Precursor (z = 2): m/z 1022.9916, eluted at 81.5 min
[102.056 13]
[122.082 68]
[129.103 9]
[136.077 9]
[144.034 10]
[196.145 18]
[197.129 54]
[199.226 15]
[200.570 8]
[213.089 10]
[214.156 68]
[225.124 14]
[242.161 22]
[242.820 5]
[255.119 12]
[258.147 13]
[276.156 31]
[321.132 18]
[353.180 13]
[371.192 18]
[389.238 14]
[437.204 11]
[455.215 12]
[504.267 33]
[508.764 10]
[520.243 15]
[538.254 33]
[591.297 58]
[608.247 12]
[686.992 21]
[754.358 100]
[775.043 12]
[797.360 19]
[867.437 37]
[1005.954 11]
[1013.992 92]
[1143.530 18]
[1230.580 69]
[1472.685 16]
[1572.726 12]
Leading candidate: QIETTNQSEFIYSDIEK (prob. 99%)
Mods: none; Chemical formula: C89H137N21O34; Theoretical neutral mass: 2043.9637 Da; Precursor mass error: +2.4 ppm; Bonds covered: 9 of 16; Precursor neutral mass: 2043.969 Da; Specificity: one end was not made by the enzyme; Residues the ladder does not order: Q1-E3, N6-Q7, S8-F10, E16-K17
Annotation: 102.056 [E immonium] | 129.103 [y1-H2O] | 136.077 [Y immonium] | 214.156 [a2] | 225.124 [b2-NH3] | 258.147 [y2-H2O] | 276.156 [y2] | 353.180 [b3-H2O] | 371.192 [b3] | 389.238 [y3] | 455.215 [b4-NH3] | 504.267 [y4] | 591.297 [y5] | 754.358 [y6] | 867.437 [y7] | 1013.992 [p-H2O(2+)] | 1230.580 [y10] | 1472.685 [y12]

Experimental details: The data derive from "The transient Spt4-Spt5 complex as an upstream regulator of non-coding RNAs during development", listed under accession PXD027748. The sample is from Paramecium tetraurelia. Anti-FLAG M2 agarose immunoprecipitation from whole-cell lysates, glycine or 3xFLAG peptide elution; TCEP reduction, MMTS blocking, trypsin digestion; nanoACQUITY RP-18 nano-LC, 160 min ACN gradient, Q Exactive data-dependent MS/MS. The sample: material: whole-cell extract; time: beginning of sexual cycle (meiosis); medium: WGP medium, then starved; extract: anti-FLAG immunoprecipitate. Protease for the digest: trypsin. MS/MS acquired on Q Exactive.